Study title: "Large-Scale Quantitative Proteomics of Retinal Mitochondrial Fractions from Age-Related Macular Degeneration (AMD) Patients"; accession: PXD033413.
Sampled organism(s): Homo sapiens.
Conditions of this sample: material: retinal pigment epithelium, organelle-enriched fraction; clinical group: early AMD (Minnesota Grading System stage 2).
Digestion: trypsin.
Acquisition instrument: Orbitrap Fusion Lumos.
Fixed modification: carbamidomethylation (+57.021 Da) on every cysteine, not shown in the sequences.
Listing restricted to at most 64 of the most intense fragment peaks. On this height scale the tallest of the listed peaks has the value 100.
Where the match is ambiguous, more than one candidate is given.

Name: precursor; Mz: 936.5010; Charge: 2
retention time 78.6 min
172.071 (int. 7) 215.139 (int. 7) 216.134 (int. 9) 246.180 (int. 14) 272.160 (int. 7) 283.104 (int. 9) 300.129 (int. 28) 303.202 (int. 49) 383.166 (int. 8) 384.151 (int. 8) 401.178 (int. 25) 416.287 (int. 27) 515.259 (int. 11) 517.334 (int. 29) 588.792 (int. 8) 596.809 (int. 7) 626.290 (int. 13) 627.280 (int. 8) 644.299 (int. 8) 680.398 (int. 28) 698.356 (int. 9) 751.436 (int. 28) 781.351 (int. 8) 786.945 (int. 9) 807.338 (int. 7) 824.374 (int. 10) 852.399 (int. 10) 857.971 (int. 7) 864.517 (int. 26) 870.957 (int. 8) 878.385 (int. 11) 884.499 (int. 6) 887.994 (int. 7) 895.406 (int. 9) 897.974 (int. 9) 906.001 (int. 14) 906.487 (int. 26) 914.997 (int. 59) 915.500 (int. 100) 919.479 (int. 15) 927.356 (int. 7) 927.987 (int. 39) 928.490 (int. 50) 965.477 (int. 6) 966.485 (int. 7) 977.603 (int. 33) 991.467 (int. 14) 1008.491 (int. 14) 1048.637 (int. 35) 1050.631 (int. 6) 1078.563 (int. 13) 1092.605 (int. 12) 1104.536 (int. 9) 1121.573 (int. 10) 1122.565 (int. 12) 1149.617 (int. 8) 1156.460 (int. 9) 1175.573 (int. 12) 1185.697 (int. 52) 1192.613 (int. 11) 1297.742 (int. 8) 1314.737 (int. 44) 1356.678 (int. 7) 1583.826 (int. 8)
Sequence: NGQTR[Deamidated]EHALLAYTLGVK
Match probability: 0.90
Mods: citrullination on R5 | Calculated mass: 1870.9901 Da | Backbone bonds with an ion: 14 of 16 | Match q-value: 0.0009 | Residues whose order the peaks leave open: N1-G2, V16-K17
Assignments:
172.071 (int. 7) [b(2)] 215.139 (int. 7) [int. TL] 216.134 (int. 9) [unknown] 246.180 (int. 14) [y(2)] 272.160 (int. 7) [int. TLG] 283.104 (int. 9) [b(3)-NH3] 300.129 (int. 28) [b(3)] 303.202 (int. 49) [y(3)] 383.166 (int. 8) [b(4)-H2O] 384.151 (int. 8) [b(4)-NH3] 401.178 (int. 25) [b(4)] 416.287 (int. 27) [y(4)] 515.259 (int. 11) [unknown] 517.334 (int. 29) [y(5)] 588.792 (int. 8) [unknown] 596.809 (int. 7) [b(11) 2+] 626.290 (int. 13) [unknown] 627.280 (int. 8) [unknown] 644.299 (int. 8) [unknown] 680.398 (int. 28) [y(6)] 698.356 (int. 9) [unknown] 751.436 (int. 28) [y(7)] 781.351 (int. 8) [unknown] 786.945 (int. 9) [y(14) 2+] 807.338 (int. 7) [b(7)-NH3] 824.374 (int. 10) [b(7)] 852.399 (int. 10) [unknown] 857.971 (int. 7) [unknown] 864.517 (int. 26) [y(8)] 870.957 (int. 8) [y(16)-NH3 2+] 878.385 (int. 11) [b(8)-NH3] 884.499 (int. 6) [unknown] 887.994 (int. 7) [unknown] 895.406 (int. 9) [b(8)] 897.974 (int. 9) [unknown] 906.001 (int. 14) [unknown] 906.487 (int. 26) [unknown] 914.997 (int. 59) [unknown] 915.500 (int. 100) [unknown] 919.479 (int. 15) [unknown] 927.356 (int. 7) [unknown] 927.987 (int. 39) [precursor-NH3 2+] 928.490 (int. 50) [precursor-NH3 2+ isotope] 965.477 (int. 6) [unknown] 966.485 (int. 7) [unknown] 977.603 (int. 33) [y(9)] 991.467 (int. 14) [b(9)-NH3] 1008.491 (int. 14) [b(9)] 1048.637 (int. 35) [y(10)] 1050.631 (int. 6) [unknown] 1078.563 (int. 13) [unknown] 1092.605 (int. 12) [unknown] 1104.536 (int. 9) [b(10)-NH3] 1121.573 (int. 10) [b(10)] 1122.565 (int. 12) [unknown] 1149.617 (int. 8) [unknown] 1156.460 (int. 9) [unknown] 1175.573 (int. 12) [b(11)-NH3] 1185.697 (int. 52) [y(11)] 1192.613 (int. 11) [b(11)] 1297.742 (int. 8) [unknown] 1314.737 (int. 44) [y(12)] 1356.678 (int. 7) [unknown] 1583.826 (int. 8) [unknown]